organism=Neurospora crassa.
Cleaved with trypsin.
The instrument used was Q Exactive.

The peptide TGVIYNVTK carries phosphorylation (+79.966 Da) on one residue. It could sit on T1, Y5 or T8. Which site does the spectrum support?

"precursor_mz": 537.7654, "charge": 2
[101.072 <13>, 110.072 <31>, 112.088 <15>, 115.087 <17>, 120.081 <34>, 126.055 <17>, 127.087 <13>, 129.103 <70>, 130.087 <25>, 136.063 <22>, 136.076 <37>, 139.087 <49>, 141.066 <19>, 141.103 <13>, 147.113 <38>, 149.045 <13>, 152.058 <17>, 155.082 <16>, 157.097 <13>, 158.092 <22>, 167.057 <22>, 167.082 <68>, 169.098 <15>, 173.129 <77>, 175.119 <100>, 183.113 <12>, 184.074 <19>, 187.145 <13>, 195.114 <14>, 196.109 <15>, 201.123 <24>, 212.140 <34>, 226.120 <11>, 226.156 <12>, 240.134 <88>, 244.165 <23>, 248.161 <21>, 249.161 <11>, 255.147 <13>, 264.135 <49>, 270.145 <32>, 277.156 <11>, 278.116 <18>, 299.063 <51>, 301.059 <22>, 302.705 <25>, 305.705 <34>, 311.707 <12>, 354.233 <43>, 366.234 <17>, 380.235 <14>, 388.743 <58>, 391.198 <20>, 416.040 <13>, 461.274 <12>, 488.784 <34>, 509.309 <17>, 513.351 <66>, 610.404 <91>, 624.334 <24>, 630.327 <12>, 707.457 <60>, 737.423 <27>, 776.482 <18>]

T1 fits y5 at 624.334 and y6 at 737.423; the alternative, Y5, fails to. ion(s): y2 at 248.161, y5 at 624.334 and y6 at 737.423 | fits: T1 | does not fit: T8. The modified site is T1, giving T(ph)GVIYNVTK.

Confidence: 0.99
Marked peaks:
129.10 → y1-H2O
130.09 → y1-NH3
136.08 → Y immonium
141.07 → b2-H3PO4
147.11 → y1
240.13 → b3-H3PO4
248.16 → y2
461.27 → y4
488.78 → p-H3PO4^2
624.33 → y5
630.33 → b6-H3PO4
737.42 → y6